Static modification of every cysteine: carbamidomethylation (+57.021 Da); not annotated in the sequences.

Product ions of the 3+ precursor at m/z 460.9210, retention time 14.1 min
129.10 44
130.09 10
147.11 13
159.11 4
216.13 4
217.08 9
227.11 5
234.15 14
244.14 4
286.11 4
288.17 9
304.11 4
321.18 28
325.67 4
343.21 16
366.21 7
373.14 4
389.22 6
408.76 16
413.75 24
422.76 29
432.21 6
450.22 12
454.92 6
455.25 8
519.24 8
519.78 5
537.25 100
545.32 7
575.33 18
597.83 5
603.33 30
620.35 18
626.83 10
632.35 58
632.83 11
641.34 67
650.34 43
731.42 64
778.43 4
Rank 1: VSRPYKISESSK (confidence 99%)
PTMs: none | Calculated mass: 1379.7409 Da | Error: +0.2 ppm | Intensity explained: 84% | Bond coverage: 10 of 11 | Residues whose order the peaks leave open: P4-Y5
Peak identities: [(147.11, "y1"), (234.15, "y2"), (321.18, "y3"), (450.22, "y4"), (537.25, "y5"), (650.34, "y6"), (325.67, "y6++"), (778.43, "y7"), (519.78, "y9++"), (597.83, "y10++"), (641.34, "y11++"), (343.21, "b3"), (603.33, "b5"), (731.42, "b6"), (366.21, "b6++"), (422.76, "b7++"), (129.10, "y1-H2O"), (130.09, "y1-NH3"), (216.13, "y2-H2O"), (432.21, "y4-H2O"), (519.24, "y5-H2O"), (632.83, "y11-NH3++"), (413.75, "b7-H2O++"), (159.11, "a2"), (575.33, "a5"), (454.92, "precursor-H2O+++"), (455.25, "precursor-NH3+++"), (217.08, "int(SE)"), (244.14, "int(SR)"), (286.11, "int(SES-H2O)"), (304.11, "int(SES)"), (389.22, "int(PYK)"), (545.32, "int(RPYK)")]

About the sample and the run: Sample conditions: run type: standard. Fragmentation used: HCD. Material: synthetic peptides.